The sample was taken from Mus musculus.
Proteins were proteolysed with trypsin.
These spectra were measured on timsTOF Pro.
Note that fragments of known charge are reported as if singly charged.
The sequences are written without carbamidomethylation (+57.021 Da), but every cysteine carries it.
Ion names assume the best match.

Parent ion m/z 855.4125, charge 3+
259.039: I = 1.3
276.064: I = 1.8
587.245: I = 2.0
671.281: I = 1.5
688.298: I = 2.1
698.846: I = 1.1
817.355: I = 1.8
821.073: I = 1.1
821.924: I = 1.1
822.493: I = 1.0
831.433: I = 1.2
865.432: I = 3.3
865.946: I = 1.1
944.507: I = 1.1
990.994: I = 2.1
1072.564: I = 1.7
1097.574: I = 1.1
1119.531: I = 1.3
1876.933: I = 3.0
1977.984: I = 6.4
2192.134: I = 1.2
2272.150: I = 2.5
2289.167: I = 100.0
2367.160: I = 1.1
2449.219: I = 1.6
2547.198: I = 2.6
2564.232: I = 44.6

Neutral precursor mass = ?
The calculation (m/z − 1.00728) × 3 returns 2563.216 Da.

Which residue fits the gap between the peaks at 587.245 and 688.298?
The spacing of 101.053 matches threonine (T), whose residue mass is 101.048.

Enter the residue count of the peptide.
Peptide length = 20 residues.

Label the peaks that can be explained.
{"276.06": "b2+", "587.25": "b4+", "671.28": "b5-NH3+", "688.30": "b5+", "817.36": "b6-H2O+", "821.92": "y13++", "831.43": "y6+", "865.43": "y14++", "944.51": "y7+", "1072.56": "y8+", "1876.93": "y15+", "1977.98": "y16+", "2192.13": "y17+", "2272.15": "y18-NH3+", "2289.17": "y18+", "2449.22": "y19+", "2564.23": "precursor+"}

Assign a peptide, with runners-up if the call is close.
DCPK(hib)TFSDIQDVQILCHFVR
Conf.: 90%

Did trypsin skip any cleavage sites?
Zero.